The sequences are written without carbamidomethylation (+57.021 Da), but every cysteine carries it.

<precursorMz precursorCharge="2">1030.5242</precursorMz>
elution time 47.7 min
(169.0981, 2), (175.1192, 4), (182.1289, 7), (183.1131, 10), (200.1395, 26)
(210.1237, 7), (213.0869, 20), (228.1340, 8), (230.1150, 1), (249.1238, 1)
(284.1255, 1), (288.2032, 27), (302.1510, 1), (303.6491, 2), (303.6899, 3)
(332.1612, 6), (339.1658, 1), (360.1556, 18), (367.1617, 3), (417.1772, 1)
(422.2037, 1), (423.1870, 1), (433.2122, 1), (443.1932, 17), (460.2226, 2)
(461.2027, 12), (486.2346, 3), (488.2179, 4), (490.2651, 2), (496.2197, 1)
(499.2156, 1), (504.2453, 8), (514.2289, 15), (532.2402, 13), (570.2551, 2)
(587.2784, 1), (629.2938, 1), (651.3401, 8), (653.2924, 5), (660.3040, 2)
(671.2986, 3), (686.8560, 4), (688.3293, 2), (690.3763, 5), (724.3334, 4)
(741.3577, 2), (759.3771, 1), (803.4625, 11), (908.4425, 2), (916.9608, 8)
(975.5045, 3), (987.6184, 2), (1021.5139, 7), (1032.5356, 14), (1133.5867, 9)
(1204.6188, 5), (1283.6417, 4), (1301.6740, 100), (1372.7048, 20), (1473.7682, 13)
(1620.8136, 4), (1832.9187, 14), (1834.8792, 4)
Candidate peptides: {"QVPDFTAPATGGDLSLSDLR": "99%"}
Modified residues: none; Molecular formula: C89H142N24O32; Error: +5.7 ppm; Bonds covered: 14 of 19; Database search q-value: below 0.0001; Neutral mass: 2059.034 Da
Fragment matches: 175.1192 -> y(1), 288.2032 -> y(2), 490.2651 -> y(4), 690.3763 -> y(6), 803.4625 -> y(7), 975.5045 -> y(9), 1032.5356 -> y(10), 1133.5867 -> y(11), 1204.6188 -> y(12), 1301.6740 -> y(13), 651.3401 -> y(13)++, 1372.7048 -> y(14), 686.8560 -> y(14)++, 1473.7682 -> y(15), 1620.8136 -> y(16), 1832.9187 -> y(18), 916.9608 -> y(18)++, 228.1340 -> b(2), 587.2784 -> b(5), 688.3293 -> b(6), 759.3771 -> b(7), 1283.6417 -> y(13)-H2O, 908.4425 -> y(18)-NH3++, 210.1237 -> b(2)-H2O, 422.2037 -> b(4)-H2O, 423.1870 -> b(4)-NH3, 570.2551 -> b(5)-NH3, 671.2986 -> b(6)-NH3, 741.3577 -> b(7)-H2O, 200.1395 -> a(2), 1021.5139 -> prec-H2O++, 169.0981 -> AP internal, 213.0869 -> PD internal, 230.1150 -> ATG internal, 249.1238 -> FT internal, 360.1556 -> PDF internal, 461.2027 -> PDFT internal, 499.2156 -> PATGGD internal, 532.2402 -> PDFTA internal, 629.2938 -> PDFTAP internal

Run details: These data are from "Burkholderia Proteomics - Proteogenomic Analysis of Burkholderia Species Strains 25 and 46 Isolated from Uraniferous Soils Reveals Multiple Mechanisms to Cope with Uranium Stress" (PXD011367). In terms of species, the sample is from Burkholderia sp. H5.7(2011). Experimental condition: strain: SRS-46; genome: SAMN08567954; material: cells; treatment: untreated (no uranium); dose: 0 µM uranium; time: 1 day; medium: 4 M medium with 0.04% yeast extract. For digestion, trypsin was used. Instrument = Q Exactive.